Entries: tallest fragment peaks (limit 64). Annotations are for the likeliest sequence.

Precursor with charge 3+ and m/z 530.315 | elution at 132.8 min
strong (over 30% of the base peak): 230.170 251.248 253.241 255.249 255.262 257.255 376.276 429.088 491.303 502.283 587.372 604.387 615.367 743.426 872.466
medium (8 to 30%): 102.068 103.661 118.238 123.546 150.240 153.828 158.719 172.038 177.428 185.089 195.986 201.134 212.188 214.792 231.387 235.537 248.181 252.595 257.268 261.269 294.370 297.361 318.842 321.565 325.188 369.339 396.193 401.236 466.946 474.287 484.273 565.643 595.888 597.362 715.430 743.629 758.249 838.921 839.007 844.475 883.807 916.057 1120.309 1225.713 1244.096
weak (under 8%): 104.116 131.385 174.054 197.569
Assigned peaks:
376.276	y1
491.303	y2
604.387	y3
401.236	b2
502.283	b3
615.367	b4
743.426	b5
872.466	b6
484.273	b3-H2O
597.362	b4-H2O
474.287	a3
587.372	a4
715.430	a5
844.475	a6
230.170	intact tag
Peptide matches:
1. (tmt)-GNTLQEILDK(tmt), very high
Molecular formula: C64[13C]8H123N15[15N]2O22
Backbone bonds with an ion: 8 of 9
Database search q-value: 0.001
Observed mass: 1587.923 Da

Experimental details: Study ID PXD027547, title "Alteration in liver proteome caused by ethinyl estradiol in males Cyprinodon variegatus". In terms of species, the sample is from Cyprinodon variegatus. Digest: trypsin. Run on LTQ Orbitrap Elite.